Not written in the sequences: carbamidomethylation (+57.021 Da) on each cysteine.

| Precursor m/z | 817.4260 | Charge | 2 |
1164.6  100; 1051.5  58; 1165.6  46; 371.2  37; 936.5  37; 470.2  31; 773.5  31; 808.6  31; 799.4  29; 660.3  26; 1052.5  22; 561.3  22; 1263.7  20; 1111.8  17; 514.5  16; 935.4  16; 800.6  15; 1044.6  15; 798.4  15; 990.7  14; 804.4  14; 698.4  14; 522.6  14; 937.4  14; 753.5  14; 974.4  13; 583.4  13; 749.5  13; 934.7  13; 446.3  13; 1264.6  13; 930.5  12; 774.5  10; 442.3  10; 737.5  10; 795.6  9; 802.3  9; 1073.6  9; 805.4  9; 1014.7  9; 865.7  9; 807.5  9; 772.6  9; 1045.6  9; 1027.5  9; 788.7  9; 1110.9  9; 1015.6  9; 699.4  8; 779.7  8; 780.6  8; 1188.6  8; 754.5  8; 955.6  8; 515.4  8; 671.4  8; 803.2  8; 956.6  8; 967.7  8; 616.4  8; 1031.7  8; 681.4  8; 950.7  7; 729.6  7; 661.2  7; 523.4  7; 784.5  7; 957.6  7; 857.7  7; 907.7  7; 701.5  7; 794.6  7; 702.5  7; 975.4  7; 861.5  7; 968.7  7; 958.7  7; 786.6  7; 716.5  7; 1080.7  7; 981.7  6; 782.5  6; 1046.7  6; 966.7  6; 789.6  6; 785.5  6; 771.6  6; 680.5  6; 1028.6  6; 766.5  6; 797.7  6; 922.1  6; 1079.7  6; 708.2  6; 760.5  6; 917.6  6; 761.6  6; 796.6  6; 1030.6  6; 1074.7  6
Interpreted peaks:
- y10, 1164.6
- y9, 1051.5
- y10 13C, 1165.6
- b3, 371.2
- y8, 936.5
- b4, 470.2
- y7, 773.5
- precursor-18(2+), 808.6
- y6, 660.3
- y9 13C, 1052.5
- y5, 561.3
- y11, 1263.7
- b6, 698.4
- y8 13C, 937.4
- b8, 974.4
- b5, 583.4
- y4, 446.3
- y11 13C, 1264.6
- y7 13C, 774.5
- a4, 442.3
- y13(2+), 737.5
- b9, 1073.6
- b10, 1188.6
- y6 13C, 661.2
- b8 13C, 975.4
- b7, 861.5
- b9 13C, 1074.7
Ranking:
1) CPLVIDYLVDLASR: 99%
Modified residues: only the fixed ones
Formula: C73H120N18O22S
Mass error: -10.4 ppm
Explained intensity: 49%
Residues whose order the peaks leave open: P2-L3, L11-R14

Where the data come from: Protease used: trypsin. Note that the instrument was LTQ Orbitrap Velos. Expect fragment mass errors of up to 0.5 m/z.